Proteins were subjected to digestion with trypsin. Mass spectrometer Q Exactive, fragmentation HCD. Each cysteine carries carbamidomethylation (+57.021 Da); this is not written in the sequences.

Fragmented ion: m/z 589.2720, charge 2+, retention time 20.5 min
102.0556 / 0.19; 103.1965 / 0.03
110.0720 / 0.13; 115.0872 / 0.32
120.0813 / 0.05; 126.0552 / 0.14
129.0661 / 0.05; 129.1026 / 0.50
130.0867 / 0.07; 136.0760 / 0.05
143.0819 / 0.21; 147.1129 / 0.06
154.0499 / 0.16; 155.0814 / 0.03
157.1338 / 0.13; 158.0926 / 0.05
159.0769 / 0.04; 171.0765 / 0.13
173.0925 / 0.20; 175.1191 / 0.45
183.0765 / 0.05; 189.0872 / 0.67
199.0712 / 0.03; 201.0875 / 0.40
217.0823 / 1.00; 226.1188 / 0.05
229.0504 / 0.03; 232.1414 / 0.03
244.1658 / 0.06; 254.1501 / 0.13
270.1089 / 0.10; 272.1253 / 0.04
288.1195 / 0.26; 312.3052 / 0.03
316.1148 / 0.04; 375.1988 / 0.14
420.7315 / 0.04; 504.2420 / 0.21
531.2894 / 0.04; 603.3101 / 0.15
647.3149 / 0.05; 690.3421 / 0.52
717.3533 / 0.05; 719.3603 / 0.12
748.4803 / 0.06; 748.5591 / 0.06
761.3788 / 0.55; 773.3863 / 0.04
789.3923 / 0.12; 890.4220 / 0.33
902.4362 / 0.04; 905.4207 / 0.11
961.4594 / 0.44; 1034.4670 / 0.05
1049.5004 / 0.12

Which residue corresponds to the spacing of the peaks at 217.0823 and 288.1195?
That is a gap of 71.0372, so it matches alanine (A) (residue mass 71.0371).

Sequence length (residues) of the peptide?
Length: 11 residues.

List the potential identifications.
1) SEAEASVEAER	99%

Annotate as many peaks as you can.
175.1191	y1
375.1988	y3
504.2420	y4
603.3101	y5
690.3421	y6
761.3788	y7
890.4220	y8
961.4594	y9
217.0823	b2
288.1195	b3
158.0926	y1-NH3
199.0712	b2-H2O
270.1089	b3-H2O
189.0872	a2
159.0769	int. AS
173.0925	int. EA-CO
183.0765	int. EA-H2O
201.0875	int. EA
272.1253	int. AEA
102.0556	imm. E